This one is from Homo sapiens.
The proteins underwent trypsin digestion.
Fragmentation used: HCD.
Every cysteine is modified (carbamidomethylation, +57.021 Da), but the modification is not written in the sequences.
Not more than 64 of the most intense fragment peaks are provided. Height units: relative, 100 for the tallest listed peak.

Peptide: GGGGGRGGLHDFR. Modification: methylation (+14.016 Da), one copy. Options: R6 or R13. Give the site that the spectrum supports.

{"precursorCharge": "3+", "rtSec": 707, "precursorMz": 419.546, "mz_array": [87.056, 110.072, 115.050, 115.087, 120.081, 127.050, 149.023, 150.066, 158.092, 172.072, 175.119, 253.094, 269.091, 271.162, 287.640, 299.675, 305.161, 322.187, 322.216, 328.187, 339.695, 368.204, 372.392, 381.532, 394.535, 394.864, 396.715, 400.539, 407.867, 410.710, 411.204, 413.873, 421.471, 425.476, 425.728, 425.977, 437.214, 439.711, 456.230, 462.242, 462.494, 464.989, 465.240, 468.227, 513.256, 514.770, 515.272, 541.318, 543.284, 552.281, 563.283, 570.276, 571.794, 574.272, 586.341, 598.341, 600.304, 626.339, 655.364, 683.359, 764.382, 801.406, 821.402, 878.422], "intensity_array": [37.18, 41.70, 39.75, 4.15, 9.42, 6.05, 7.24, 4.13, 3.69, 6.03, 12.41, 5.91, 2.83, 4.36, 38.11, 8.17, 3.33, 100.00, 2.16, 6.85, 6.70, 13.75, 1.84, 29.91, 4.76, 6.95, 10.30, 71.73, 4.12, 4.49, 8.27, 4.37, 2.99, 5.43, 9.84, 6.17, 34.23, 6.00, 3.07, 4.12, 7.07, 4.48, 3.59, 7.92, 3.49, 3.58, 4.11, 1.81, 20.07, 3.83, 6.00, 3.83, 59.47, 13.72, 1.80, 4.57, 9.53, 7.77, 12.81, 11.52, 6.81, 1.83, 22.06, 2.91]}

y4(2+) at 287.640, y2 at 322.187 and y3 at 437.214 will fit R6 but will not fit R13. Assigned site R6: GGGGGR(me)GGLHDFR.

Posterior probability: 0.99
Labelled peaks:
mz,ion
175.12,y1
322.19,y2
437.21,y3
574.27,y4
287.64,y4(2+)
801.41,y7
514.77,y9(2+)
543.28,y10(2+)
571.79,y11(2+)
381.53,y11(3+)
600.30,y12(2+)
400.54,y12(3+)
115.05,b2
172.07,b3
456.23,b6
513.26,b7
570.28,b8
683.36,b9
410.71,b10(2+)
468.23,b11(2+)
158.09,y1-17
305.16,y2-17
563.28,y11-17(2+)
87.06,a2
655.36,a9
413.87,prec-17(3+)
253.09,HD internal
110.07,immonium H
120.08,immonium F
515.27,y9(2+) 13C